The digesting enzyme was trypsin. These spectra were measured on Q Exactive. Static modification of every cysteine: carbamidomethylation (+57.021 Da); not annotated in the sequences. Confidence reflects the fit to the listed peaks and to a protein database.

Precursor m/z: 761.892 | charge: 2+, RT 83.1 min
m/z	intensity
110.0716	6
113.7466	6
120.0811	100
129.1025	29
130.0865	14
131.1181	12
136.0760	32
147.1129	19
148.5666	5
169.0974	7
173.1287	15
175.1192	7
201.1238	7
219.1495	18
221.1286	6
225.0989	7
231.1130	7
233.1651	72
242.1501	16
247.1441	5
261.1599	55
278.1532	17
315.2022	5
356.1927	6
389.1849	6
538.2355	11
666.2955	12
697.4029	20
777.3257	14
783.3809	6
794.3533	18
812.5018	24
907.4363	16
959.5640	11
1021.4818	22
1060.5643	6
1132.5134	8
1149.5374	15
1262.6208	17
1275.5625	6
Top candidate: FLLQNIQQMEMK
Confidence: confident, 99%
Runners-up: nothing close
Modifications: none
Elemental formula: C67H111N17O19S2
Matched intensity: 68%
Bond coverage: 9 of 11
Measured neutral mass: 1521.769 Da
Peaks accounted for:
147.1129: y1
278.1532: y2
538.2355: y4
666.2955: y5
794.3533: y6
907.4363: y7
1021.4818: y8
1149.5374: y9
1262.6208: y10
261.1599: b2
129.1025: y1-H2O
130.0865: y1-NH3
389.1849: y3-H2O
777.3257: y6-NH3
1132.5134: y9-NH3
233.1651: a2
242.1501: int(LQ)
356.1927: int(LQN)
120.0811: imm(F)